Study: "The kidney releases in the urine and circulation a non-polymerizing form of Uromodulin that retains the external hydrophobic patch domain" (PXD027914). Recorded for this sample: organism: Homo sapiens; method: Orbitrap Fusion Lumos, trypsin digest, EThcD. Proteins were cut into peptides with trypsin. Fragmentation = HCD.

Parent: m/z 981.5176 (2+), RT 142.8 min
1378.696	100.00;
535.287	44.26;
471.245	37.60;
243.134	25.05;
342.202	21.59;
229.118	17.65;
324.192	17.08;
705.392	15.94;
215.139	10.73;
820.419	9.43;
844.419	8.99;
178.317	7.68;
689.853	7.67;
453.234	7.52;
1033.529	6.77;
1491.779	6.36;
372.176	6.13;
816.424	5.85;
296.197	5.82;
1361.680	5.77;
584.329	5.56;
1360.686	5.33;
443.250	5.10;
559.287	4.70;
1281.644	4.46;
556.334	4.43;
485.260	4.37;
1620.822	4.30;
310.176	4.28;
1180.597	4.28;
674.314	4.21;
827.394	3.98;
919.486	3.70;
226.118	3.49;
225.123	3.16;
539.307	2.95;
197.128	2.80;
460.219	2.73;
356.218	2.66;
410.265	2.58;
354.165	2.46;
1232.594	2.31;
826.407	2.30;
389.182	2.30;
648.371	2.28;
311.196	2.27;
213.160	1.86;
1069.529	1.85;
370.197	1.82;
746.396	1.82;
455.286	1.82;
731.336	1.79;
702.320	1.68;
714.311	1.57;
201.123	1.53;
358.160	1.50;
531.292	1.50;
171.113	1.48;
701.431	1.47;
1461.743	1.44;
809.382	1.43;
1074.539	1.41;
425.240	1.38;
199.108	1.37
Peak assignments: y2 +YK = 310.176, y4 +PQ = 535.287, y5 +L = 648.371, y6 +G = 705.392, y7 +D = 820.419, y8 +V = 919.486, y9 +N = 1033.529, y10 +F = 1180.597, y11 +T = 1281.644, y12 +P = 1378.696, y12(2+) = 689.853, y13 +I = 1491.779, y13(2+) = 746.396, y14 +E = 1620.822, b2 +EL = 243.134, b3 +V = 342.202, b4 +E = 471.245, b5 +I = 584.329, y12-H2O = 1360.686, y12-NH3 = 1361.680, b2-H2O = 225.123, b3-H2O = 324.192, b4-H2O = 453.234, a2 = 215.139, a4 = 443.250, a5 = 556.334, int. GL = 171.113, int. PT = 199.108, int. VE-CO = 201.123, int. LV = 213.160, int. PQ = 226.118, int. VE = 229.118, int. PQY = 389.182, int. LVEI = 455.286, int. PTFN = 460.219, int. PTFNV = 559.287, int. PTFNVD = 674.314
Assignment: ELVEIPTFNVDGLPQYK
Assignment confidence: high
Modified residues: none; Elemental formula: C91H140N20O28; Calculated mass: 1961.0146 Da; Explained intensity: 83%; Bonds covered: 13 of 16; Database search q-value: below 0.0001